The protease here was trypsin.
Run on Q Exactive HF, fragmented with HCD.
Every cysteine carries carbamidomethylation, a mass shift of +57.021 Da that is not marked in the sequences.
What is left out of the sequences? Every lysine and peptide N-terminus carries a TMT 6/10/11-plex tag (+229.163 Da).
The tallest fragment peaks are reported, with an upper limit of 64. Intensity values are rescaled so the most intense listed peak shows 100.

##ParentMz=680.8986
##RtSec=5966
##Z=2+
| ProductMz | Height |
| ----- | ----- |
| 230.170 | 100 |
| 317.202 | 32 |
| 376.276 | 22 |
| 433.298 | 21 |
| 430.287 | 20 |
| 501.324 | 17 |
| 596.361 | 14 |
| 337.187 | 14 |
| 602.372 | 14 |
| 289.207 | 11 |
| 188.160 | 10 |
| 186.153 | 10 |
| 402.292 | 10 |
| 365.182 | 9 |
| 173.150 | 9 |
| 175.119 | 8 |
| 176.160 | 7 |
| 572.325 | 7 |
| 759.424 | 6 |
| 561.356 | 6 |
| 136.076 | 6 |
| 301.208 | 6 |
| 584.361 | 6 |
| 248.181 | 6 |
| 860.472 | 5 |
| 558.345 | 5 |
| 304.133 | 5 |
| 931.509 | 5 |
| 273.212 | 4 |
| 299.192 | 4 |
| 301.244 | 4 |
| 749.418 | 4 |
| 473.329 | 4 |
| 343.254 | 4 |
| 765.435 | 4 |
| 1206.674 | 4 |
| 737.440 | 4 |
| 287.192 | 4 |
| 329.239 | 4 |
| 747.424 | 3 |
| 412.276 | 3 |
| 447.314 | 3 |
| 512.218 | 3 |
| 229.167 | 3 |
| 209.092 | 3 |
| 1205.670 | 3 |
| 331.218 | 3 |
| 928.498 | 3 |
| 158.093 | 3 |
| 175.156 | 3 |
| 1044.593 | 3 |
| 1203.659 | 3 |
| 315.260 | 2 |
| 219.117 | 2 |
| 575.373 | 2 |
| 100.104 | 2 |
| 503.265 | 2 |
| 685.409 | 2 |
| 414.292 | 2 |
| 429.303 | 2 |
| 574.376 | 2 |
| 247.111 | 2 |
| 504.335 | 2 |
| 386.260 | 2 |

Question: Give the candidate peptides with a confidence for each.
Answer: SLATYYGK (99%)

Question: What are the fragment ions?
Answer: {"230.170": "whole tag", "317.202": "b1", "376.276": "y1", "433.298": "y2", "430.287": "b2", "501.324": "b3", "596.361": "y3", "602.372": "b4", "289.207": "a1", "402.292": "a2", "759.424": "y4", "136.076": "imm Y", "584.361": "b4-H2O", "860.472": "y5", "931.509": "y6", "473.329": "a3", "765.435": "b5", "737.440": "a5", "747.424": "b5-H2O", "412.276": "b2-H2O", "928.498": "b6", "1044.593": "y7", "574.376": "a4"}

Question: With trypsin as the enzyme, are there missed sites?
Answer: There are none.

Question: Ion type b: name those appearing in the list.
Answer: b1, b2, b3, b4, b5 and b6.